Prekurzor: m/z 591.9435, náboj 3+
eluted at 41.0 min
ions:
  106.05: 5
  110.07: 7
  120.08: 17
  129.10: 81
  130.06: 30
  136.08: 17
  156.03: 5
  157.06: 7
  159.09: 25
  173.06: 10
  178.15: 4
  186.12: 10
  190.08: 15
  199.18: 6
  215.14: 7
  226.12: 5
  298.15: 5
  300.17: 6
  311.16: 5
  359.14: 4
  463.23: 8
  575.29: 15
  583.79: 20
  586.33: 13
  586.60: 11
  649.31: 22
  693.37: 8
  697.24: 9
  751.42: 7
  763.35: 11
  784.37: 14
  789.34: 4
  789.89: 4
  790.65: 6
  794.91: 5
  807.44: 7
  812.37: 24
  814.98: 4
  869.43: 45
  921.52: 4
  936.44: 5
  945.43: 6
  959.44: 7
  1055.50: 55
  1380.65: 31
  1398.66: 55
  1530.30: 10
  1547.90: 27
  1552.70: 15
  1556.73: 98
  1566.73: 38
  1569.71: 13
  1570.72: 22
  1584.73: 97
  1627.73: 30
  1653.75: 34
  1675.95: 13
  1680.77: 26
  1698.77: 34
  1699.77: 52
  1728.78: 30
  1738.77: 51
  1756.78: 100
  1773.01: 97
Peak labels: 110.07 immonium H, 120.08 immonium F, 136.08 immonium Y, 159.09 immonium W, 173.06 y2-NH3+, 190.08 y2+, 300.17 b4+, 359.14 y3-NH3+, 463.23 b5+, 649.31 b6+, 784.37 a7+, 812.37 b7+, 945.43 y8-NH3+, 959.44 b8+, 1380.65 b12-H2O+, 1398.66 b12+, 1556.73 a13+, 1566.73 b13-H2O+, 1584.73 b13+, 1680.77 b14-H2O+, 1698.77 b14+, 1699.77 y14-NH3+
Sequence: GGGKYWYFKHSSWNG
Match probability: 0.99
Intensity explained: 42%; Bond coverage: 8 of 14; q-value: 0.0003; Source protein: Heparan-alpha-glucosaminide N-acetyltransferase (HGSNAT, A0A3Q1MIE9); Position in protein: 282-296; Taxon: Bos taurus; Residues the ladder does not order: G1-K4, K9-S12

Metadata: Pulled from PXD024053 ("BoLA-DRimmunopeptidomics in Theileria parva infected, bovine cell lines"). The sample derives from Bos taurus. Immunopeptidomics of Theileria parva-infected bovine lymphocyte cell lines with defined BoLA genotypes, to identify parasite peptides presented by BoLA-I and BoLA-DR as candidate T-cell antigens. These runs hold BoLA-DR (ILA-21) eluted peptides from individual cell lines, split into pooled odd and even HPLC fractions. The analysis was done without digesting the sample with a protease.